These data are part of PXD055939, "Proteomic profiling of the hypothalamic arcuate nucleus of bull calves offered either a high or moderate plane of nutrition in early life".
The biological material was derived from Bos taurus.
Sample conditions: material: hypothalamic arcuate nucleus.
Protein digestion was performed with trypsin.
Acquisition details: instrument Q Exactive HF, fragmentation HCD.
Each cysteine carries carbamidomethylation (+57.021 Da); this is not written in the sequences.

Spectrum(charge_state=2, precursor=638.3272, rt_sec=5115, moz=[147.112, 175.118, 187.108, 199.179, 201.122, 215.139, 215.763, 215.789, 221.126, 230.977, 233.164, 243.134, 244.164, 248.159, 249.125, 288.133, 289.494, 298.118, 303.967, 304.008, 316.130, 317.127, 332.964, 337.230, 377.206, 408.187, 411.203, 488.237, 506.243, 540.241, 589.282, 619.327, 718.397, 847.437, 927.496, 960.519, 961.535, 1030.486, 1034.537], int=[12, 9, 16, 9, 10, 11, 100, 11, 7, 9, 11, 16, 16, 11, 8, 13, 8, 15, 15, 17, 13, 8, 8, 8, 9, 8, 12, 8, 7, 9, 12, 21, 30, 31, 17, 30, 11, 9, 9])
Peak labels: y1+ = 147.112; y2+ = 248.159; y3+ = 377.206; y4+ = 506.243; y5+ = 619.327; y6+ = 718.397; y7+ = 847.437; y8+ = 960.519; b2+ = 316.130; y4-H2O+ = 488.237; b2-H2O+ = 298.118; b3-H2O+ = 411.203; b4-H2O+ = 540.241; a2+ = 288.133
Possible identities:
  EWLEVLEETK, confident
Modifications: none | Precursor mass error: +0.3 ppm | Intensity explained: 38% | Species: Bos taurus | Neutral mass: 1274.640 Da | Order not fixed by the main ion series: E1-W2